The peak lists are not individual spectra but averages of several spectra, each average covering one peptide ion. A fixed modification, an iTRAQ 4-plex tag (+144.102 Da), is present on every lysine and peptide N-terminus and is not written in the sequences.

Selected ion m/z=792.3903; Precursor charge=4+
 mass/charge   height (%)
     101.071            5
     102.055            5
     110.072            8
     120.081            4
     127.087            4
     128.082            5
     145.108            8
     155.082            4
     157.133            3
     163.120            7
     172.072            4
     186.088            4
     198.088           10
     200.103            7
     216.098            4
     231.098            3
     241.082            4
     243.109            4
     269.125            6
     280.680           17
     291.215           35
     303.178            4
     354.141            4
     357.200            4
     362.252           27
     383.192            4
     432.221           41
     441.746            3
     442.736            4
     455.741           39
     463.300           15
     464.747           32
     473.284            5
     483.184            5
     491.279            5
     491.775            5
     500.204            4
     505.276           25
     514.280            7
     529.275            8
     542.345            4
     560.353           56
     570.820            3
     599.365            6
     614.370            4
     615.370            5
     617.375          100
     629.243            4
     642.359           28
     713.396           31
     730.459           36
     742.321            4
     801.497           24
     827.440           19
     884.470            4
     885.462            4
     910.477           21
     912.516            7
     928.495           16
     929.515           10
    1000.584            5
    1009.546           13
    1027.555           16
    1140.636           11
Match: SAEPLANTVLAS(+79.97)ETEEEGNAQALGPTAK, favoured, 75%; or SAEPLANTVLASET(+79.97)EEEGNAQALGPTAK, outside chance, 25%
Peak labels for the first candidate: 291.22 (y1), 362.25 (y2), 463.30 (y3), 560.35 (y4), 280.68 (y4(2+)), 617.38 (y5), 730.46 (y6), 801.50 (y7), 1000.58 (y9), 303.18 (b2), 432.22 (b3), 529.28 (b4), 642.36 (b5), 713.40 (b6), 827.44 (b7), 928.50 (b8), 1027.56 (b9), 1140.64 (b10), 542.35 (y4-H2O), 599.37 (y5-H2O), 910.48 (b8-H2O), 1009.55 (b9-H2O), 614.37 (a5), 127.09 (GP-CO internal), 155.08 (GP internal), 172.07 (GN internal), 186.09 (AN internal), 198.09 (NT-H2O internal), 200.10 (AQ internal), 216.10 (NT internal), 231.10 (ET internal), 243.11 (GNA internal), 101.07 (imm(Q)), 102.06 (imm(E)), 145.11 (whole tag)

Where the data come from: Source organism: Mus musculus. The experiment used HCD for fragmentation.